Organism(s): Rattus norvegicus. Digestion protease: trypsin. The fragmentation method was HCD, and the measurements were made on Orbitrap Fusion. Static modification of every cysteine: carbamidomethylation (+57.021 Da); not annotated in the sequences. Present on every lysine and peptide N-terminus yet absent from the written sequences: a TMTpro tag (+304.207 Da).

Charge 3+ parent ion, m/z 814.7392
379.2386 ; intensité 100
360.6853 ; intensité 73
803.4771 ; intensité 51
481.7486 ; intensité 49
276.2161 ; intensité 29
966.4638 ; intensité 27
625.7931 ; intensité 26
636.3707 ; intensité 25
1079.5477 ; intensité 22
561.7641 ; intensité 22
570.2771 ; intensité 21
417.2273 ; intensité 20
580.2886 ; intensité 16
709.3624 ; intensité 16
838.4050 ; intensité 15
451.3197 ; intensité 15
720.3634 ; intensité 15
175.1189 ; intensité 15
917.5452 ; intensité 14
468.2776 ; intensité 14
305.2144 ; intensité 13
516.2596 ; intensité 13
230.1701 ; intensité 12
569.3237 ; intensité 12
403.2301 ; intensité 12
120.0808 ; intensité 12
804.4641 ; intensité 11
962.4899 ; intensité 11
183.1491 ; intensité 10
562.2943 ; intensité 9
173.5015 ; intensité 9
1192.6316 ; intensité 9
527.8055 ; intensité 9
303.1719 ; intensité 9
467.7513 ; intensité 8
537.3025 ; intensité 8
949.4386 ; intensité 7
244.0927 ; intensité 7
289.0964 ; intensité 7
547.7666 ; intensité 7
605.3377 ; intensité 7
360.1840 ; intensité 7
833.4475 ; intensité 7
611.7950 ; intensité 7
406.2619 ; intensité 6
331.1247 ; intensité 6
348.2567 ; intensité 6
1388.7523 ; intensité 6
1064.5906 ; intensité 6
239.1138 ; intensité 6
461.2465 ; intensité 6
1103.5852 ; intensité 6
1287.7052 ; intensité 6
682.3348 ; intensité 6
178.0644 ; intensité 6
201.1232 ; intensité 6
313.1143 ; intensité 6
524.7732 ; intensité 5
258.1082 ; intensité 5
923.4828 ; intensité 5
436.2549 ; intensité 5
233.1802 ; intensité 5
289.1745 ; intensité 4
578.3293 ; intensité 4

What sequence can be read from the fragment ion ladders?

The precursor ion at m/z 814.7392 carries charge 3+, so its neutral mass is 2441.196 Da.

From a start of water plus a proton (19.018), the y ions read from the C-terminal end:
y1 175.1189: +156.1011 = R
y? 461.2465: +286.1276 = an unresolved gap
y? 562.2943: +101.0478 = T
y? 709.3624: +147.0681 = F
y? 838.4050: +129.0426 = E
y? 966.4638: +128.0588 = Q
y? 1079.5477: +113.0839 = L/I
y? 1192.6316: +113.0839 = L/I
Step from the final y ion to the whole peptide (MH+): 1249.57 = an unresolved gap

b ions read from the N-terminal end; the starting point is a proton (1.007):
b1 468.2776: +467.2703 = Y with the terminal +304.21
b2 605.3377: +137.0601 = H
b3 720.3634: +115.0257 = D
b4 833.4475: +113.0841 = L/I
b5 962.4899: +129.0424 = E

Joining the ladders at b 962.4899 and y 1192.6316: 288.09 = a gap consistent with C(+57.02) + Q

These singly charged ions give only part of the sequence: YHDLE(288.09 Da)LLQEFT(286.1276 Da)R. Each L may be isoleucine.

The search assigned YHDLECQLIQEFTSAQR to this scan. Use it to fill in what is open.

Gap 288.09 -> C[+57.0215]Q (288.089)
Gap 286.1276 -> SAQ (286.128)
Total: 2441.197 Da calculated, 2441.196 Da from the precursor.

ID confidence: 0.99
Annotation:
175.1189 y1
461.2465 y4
562.2943 y5
709.3624 y6
838.4050 y7
966.4638 y8
1079.5477 y9
1192.6316 y10
468.2776 b1
605.3377 b2
720.3634 b3
360.6853 b3²⁺
833.4475 b4
417.2273 b4²⁺
962.4899 b5
481.7486 b5²⁺
561.7641 b6²⁺
625.7931 b7²⁺
682.3348 b8²⁺
949.4386 y8-NH3
258.1082 internal QE
289.0964 internal CQ
120.0808 immonium F
305.2144 intact tag